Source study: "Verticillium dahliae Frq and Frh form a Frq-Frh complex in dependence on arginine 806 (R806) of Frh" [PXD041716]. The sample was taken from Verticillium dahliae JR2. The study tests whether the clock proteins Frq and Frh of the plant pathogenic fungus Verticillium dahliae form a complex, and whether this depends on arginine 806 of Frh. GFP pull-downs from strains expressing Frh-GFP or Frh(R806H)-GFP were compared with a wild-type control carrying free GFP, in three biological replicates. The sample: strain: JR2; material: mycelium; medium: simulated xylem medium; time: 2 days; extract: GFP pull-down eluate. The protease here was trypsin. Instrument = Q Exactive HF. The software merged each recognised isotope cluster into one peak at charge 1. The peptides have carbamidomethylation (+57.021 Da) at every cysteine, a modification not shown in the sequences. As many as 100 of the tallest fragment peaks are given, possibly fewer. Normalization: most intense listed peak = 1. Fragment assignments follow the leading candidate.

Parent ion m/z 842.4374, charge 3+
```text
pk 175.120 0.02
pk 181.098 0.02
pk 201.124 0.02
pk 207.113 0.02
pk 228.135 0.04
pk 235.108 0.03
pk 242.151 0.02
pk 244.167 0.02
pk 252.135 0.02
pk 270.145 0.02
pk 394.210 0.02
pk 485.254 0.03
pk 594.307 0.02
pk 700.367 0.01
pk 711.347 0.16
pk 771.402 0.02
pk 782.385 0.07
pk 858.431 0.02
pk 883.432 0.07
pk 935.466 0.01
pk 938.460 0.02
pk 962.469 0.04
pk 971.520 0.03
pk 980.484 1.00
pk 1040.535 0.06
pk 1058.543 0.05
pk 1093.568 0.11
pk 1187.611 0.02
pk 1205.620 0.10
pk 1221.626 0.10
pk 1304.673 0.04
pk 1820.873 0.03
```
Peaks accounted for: 175.120 y1 | 201.124 internal SL | 207.113 internal SF-28 | 228.135 internal VQ | 235.108 internal SF | 242.151 internal QL | 252.135 internal PTA-18 | 270.145 internal PTA | 485.254 y3 | 594.307 b12-18^2+ | 700.367 b7 | 711.347 y5 | 771.402 b8 | 782.385 y6 | 858.431 b9 | 883.432 y7 | 962.469 y8-18 | 971.520 b10 | 980.484 y8 | 1040.535 b11-18 | 1058.543 b11 | 1093.568 y9 | 1187.611 b12-18 | 1205.620 b12 | 1221.626 y10 | 1304.673 b13
Possible identities:
* LKGQASDASLSFVQLPTAPEYFR [almost certain, 99%]
Monoisotopic mass: 2524.2962 Da
Explained intensity: 95%
Backbone bonds with an ion: 14 of 22
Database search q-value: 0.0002
Observed mass: 2524.290 Da